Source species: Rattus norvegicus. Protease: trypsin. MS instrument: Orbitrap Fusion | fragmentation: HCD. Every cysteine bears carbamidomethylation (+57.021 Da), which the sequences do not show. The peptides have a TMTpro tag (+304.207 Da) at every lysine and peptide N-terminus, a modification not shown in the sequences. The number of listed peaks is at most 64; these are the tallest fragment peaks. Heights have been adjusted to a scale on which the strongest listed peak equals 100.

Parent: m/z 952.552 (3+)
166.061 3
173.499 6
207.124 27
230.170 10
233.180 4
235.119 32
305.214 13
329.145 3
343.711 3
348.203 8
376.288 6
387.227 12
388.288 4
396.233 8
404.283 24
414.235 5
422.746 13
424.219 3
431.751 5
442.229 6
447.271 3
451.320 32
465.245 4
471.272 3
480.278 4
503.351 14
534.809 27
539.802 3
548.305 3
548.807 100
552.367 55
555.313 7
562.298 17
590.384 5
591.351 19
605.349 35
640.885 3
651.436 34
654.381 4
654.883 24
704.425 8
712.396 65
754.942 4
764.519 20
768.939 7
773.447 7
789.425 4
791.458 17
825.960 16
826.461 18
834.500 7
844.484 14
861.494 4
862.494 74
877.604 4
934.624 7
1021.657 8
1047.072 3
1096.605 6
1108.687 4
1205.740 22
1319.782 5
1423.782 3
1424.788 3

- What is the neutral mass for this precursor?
  Multiplying (m/z − 1.00728) by 3 gives a neutral mass of 2854.634 Da.

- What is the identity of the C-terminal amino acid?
  Residue: lysine (K).

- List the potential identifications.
  VVSNSAPHLVDINPSSGLLVTK
Estimated confidence: very strong, 99%
Runners-up: none found

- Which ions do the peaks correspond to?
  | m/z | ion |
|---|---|
| 207.12 | int(PH-28) |
| 235.12 | int(PH) |
| 305.21 | tag ion |
| 329.15 | int(PSSG) |
| 348.20 | int(PHL) |
| 376.29 | a1 |
| 404.28 | b1 |
| 442.23 | int(VDIN) |
| 447.27 | int(PHLV) |
| 451.32 | y1 |
| 465.25 | int(HLVD) |
| 503.35 | b2 |
| 539.80 | b8-18^2 |
| 548.81 | b8^2 |
| 552.37 | y2 |
| 555.31 | int(PSSGLL) |
| 562.30 | int(PHLVD) |
| 590.38 | b3 |
| 605.35 | b9^2 |
| 651.44 | y3 |
| 654.88 | b10^2 |
| 704.43 | b4 |
| 712.40 | b11^2 |
| 764.52 | y4 |
| 768.94 | b12^2 |
| 773.45 | b5-18 |
| 791.46 | b5 |
| 825.96 | b13^2 |
| 826.46 | b13^2 M+1 |
| 834.50 | a6 |
| 844.48 | b6-18 |
| 862.49 | b6 |
| 877.60 | y5 |
| 934.62 | y6 |
| 1021.66 | y7 |
| 1096.61 | b8 |
| 1108.69 | y8 |
| 1205.74 | y9 |
| 1319.78 | y10 |
| 1423.78 | b11 |
| 1424.79 | b11 M+1 |

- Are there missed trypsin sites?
  No site was missed.

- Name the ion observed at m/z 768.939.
  m/z 768.939 is b12^2: the first 12 residues (VVSNSAPHLVDI), charge 2+.

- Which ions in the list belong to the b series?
  b1, b2, b3, b4, b5, b6, b8, b9, b10, b11, b12 and b13.

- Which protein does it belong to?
  Protocadherin-19 (Pcdh19, A0A0G2K8I5), residues 63 to 84.